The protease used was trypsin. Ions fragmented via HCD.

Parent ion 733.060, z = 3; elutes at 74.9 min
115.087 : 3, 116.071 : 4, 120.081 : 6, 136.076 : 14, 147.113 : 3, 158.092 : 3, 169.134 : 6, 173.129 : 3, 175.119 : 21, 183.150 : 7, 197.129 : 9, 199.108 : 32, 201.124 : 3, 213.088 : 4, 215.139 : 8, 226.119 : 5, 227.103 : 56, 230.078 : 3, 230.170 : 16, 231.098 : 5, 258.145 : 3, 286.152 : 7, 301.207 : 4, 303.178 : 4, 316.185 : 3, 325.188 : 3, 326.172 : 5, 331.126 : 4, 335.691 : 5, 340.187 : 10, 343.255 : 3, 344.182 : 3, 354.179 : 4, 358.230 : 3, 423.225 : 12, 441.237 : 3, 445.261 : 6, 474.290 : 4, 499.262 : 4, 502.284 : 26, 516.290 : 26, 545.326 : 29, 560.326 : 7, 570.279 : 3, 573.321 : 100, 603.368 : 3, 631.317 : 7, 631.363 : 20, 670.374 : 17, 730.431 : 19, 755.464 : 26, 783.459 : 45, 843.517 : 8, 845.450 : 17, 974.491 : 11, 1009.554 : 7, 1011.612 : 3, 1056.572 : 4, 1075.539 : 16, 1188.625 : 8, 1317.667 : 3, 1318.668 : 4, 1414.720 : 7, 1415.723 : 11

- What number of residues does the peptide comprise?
  19 amino acid residues.

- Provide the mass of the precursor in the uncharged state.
  2196.158 Da, found by subtracting 1.00728 from the m/z and multiplying the difference by 3.

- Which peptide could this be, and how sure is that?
  [TMT6plex]-AGSGAPIPELTEITDNVQR - 0.99

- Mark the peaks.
  573.321 = b5 | 227.103 = int PE | 783.459 = b7 | 199.108 = int PE-CO | 545.326 = a5 | 502.284 = b4 | 516.290 = y4 | 755.464 = a7 | 175.119 = y1 | 670.374 = b6 | 845.450 = y7 | 230.170 = tag ion | 1075.539 = y9 | 423.225 = y7++ | 974.491 = y8 | 1415.723 = y12 isotope | 340.187 = int IPE | 197.129 = int LT-H2O | 215.139 = int LT | 1188.625 = y10 | 631.317 = y5 | 1009.554 = b9 | 286.152 = y2-NH3 | 1414.720 = y12 | 445.261 = b3 | 231.098 = int TE | 226.119 = int GAP | 326.172 = int ELT-H2O | 499.262 = y4-NH3 | 1318.668 = y11 isotope | 301.207 = b1 | 474.290 = a4 | 303.178 = y2 | 331.126 = int TDN | 213.088 = int TE-H2O | 158.092 = y1-NH3 | 1317.667 = y11 | 358.230 = b2 | 344.182 = int ELT | 441.237 = int PELT | 230.078 = int DN | 570.279 = int PELTE

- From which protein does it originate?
  D-2-hydroxyglutarate dehydrogenase, mitochondrial (CG3835, A0A0F6QCQ6), residues 53 to 71; number of other genes with the same peptide: 1.

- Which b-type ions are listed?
  b1, b2, b3, b4, b5, b6, b7 and b9.